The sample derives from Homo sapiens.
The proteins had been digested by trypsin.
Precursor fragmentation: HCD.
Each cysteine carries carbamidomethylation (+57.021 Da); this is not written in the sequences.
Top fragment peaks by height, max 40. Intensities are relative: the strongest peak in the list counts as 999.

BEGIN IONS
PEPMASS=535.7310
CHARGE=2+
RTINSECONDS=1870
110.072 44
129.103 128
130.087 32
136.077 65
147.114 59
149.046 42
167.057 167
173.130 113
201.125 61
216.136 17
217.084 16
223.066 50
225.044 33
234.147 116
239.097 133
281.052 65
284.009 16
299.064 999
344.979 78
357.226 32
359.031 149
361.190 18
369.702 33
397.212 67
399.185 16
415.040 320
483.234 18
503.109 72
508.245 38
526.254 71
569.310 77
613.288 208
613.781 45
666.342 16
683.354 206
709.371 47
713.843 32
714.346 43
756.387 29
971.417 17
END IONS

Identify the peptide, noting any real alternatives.
PDNMSEYSK, 99%

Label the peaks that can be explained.
- 129.103: y1-H2O
- 130.087: y1-NH3
- 136.077: immonium Y
- 147.114: y1
- 216.136: y2-H2O
- 234.147: y2
- 397.212: y3
- 508.245: y4-H2O
- 526.254: y4
- 613.288: y5